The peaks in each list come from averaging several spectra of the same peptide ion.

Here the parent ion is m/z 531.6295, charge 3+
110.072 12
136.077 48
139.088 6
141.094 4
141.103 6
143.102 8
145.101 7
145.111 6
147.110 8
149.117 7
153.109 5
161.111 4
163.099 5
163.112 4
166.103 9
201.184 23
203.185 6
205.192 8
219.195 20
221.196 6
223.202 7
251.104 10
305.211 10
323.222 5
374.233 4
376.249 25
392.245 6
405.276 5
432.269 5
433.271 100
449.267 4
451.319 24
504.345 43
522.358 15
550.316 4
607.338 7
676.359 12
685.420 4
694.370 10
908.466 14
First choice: (+304.21)-SGTGSVDYAK(+304.21), 99%
Modified residues: an iTRAQ 8-plex tag on the N-terminus and an iTRAQ 8-plex tag on K10
Formula: C55[13C]14H113N17[15N]2O23
Intensity explained: 39%
From protein: Glutamine-binding periplasmic protein (glnH, P0AEQ3)
Residues: 138-147
Order taken from the database: V6-D7
Interpreted peaks: 451.319 y1; 522.358 y2; 685.420 y3; 392.245 b1; 449.267 b2; 550.316 b3; 607.338 b4; 694.370 b5; 908.466 b7; 504.345 y2-H2O; 676.359 b5-H2O; 136.077 immonium Y; 305.211 intact tag

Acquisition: The biological source of the sample is Escherichia coli. Note that fragmentation was by HCD.